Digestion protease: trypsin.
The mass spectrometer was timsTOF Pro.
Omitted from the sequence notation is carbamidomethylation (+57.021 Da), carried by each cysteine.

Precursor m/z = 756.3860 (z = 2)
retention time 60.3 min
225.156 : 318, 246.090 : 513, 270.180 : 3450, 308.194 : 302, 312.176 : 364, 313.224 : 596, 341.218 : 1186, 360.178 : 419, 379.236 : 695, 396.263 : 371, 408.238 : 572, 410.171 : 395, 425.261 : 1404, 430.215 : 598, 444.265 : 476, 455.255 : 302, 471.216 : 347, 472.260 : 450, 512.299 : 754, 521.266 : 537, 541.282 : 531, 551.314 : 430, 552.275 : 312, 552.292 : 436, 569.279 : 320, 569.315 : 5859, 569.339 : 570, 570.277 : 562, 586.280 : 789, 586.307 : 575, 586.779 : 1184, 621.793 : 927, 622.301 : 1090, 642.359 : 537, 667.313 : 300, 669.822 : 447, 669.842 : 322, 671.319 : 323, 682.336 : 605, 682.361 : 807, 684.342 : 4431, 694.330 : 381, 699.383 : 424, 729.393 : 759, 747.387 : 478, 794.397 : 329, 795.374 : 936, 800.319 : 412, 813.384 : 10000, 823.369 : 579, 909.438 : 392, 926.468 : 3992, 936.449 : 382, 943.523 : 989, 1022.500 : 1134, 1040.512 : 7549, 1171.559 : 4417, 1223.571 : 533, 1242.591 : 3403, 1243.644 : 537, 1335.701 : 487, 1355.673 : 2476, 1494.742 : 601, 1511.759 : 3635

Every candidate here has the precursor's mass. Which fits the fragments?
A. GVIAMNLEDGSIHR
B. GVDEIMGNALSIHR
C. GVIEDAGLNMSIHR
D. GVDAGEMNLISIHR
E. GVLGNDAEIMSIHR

GVIAMNLEDGSIHR, candidate A. The b and y ion matches total 18 for A, 4 for B, 7 for C, 4 for D and 7 for E.

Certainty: 99%
Explained peaks:
| m/z | ion |
|---|---|
| 312.176 | y2 |
| 425.261 | y3 |
| 512.299 | y4 |
| 569.315 | y5 |
| 684.342 | y6 |
| 813.384 | y7 |
| 926.468 | y8 |
| 1040.512 | y9 |
| 1171.559 | y10 |
| 586.280 | y10++ |
| 1242.591 | y11 |
| 621.793 | y11++ |
| 1355.673 | y12 |
| 270.180 | b3 |
| 341.218 | b4 |
| 472.260 | b5 |
| 586.307 | b6 |
| 699.383 | b7 |
| 408.238 | y3-NH3 |
| 552.292 | y5-NH3 |
| 667.313 | y6-NH3 |
| 795.374 | y7-H2O |
| 909.438 | y8-NH3 |
| 1022.500 | y9-H2O |
| 669.822 | y12-NH3++ |
| 569.279 | b6-NH3 |
| 682.361 | b7-NH3 |
| 313.224 | a4 |
| 444.265 | a5 |
| 747.387 | precursor-H2O++ |
| 1511.759 | precursor |
| 246.090 | int. MN |
| 430.215 | int. IAMN |
Further peaks fit a co-eluting peptide: VQNEVTLSPEQLR (2+), giving b4 471.216, y5 642.359, y6 729.393, y8 943.523